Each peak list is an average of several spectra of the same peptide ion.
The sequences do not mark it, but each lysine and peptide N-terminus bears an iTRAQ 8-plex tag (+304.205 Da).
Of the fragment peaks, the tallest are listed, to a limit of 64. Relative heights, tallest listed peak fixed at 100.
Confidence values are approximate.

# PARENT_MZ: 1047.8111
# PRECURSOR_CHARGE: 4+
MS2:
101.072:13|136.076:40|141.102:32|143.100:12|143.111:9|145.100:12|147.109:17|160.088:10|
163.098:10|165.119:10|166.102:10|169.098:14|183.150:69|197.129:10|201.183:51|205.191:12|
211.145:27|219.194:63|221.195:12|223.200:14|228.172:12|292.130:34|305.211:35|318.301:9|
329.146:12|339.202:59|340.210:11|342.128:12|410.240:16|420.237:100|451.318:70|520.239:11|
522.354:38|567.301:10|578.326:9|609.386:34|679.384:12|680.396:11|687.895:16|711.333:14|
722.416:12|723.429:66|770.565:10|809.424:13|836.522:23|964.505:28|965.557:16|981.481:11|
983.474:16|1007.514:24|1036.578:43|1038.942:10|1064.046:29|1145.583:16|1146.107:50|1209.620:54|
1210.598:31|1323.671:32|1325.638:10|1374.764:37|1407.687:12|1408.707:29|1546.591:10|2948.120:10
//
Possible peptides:
* N[Deamidated]FIEGDKVNQGDSLYQIDPAPLQAELNSAK (0.99)
Modified residues: deamidation on N1; Formula: C164[13C]21H295N46[15N]3O60; Theoretical neutral mass: 4187.2154 Da; Intensity explained: 67%; Cleavages seen: 18 of 29; Protein: Multidrug resistance protein MdtE (mdtE, P37636); Residues: 76-105; Order taken from the database: G5-D6, K7-S13, I17-D18, P19-A20, P21-Q23
Assignments: 101.072 is immonium Q, 136.076 is immonium Y, 141.102 is PA-CO internal, 169.098 is PA internal, 183.150 is PL-CO internal, 211.145 is PL internal, 292.130 is YQ internal, 305.211 is intact tag, 329.146 is QAE internal, 339.202 is PLQ internal, 340.210 is PLQ internal isotope, 410.240 is y5-NH3^2, 420.237 is b1, 451.318 is y1, 520.239 is YQID internal, 522.354 is y2, 567.301 is b2, 578.326 is PAPLQA internal, 609.386 is y3, 679.384 is y10-NH3^2, 680.396 is b3, 687.895 is y10^2, 723.429 is y4, 809.424 is b4, 836.522 is y5, 965.557 is y6, 981.481 is b6, 1007.514 is b13^2, 1036.578 is y7, 1064.046 is b14^2, 1145.583 is b15^2, 1209.620 is b16^2, 1323.671 is b18^2, 1374.764 is y10, 1407.687 is b20^2

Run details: Sample: Escherichia coli. Method used for fragmentation: HCD.